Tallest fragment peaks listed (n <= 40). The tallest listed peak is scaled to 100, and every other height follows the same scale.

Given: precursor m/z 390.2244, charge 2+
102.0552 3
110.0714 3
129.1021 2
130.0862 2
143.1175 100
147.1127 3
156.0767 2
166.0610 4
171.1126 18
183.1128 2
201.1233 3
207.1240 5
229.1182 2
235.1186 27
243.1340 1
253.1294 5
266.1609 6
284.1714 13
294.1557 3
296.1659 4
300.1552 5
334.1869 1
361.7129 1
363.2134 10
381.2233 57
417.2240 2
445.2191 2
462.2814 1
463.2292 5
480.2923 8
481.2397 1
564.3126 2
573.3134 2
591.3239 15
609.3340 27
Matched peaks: 143.1175 -> a2; 609.3340 -> y5; 171.1126 -> b2; 591.3239 -> y5-H2O; 284.1714 -> y2; 480.2923 -> y4; 266.1609 -> y2-H2O; 300.1552 -> b3; 463.2292 -> internal EPVH; 296.1659 -> y5-H2O(2+); 110.0714 -> imm. H; 147.1127 -> y1; 102.0552 -> imm. E; 130.0862 -> y1-NH3; 129.1021 -> y1-H2O; 334.1869 -> internal PVH; 462.2814 -> y4-H2O; 243.1340 -> internal IE; 361.7129 -> y6(2+)
Peptide call: GIEPVHK (0.80); or GIEVPHK (0.20)
Two adjacent residues could be the other way round.

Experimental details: Source species: Homo sapiens. Recorded for this sample: material: right atrium biopsy; clinical group: mitral valve regurgitation; fraction: 12. Protease used: trypsin. Fragmentation: HCD; instrument: Q Exactive.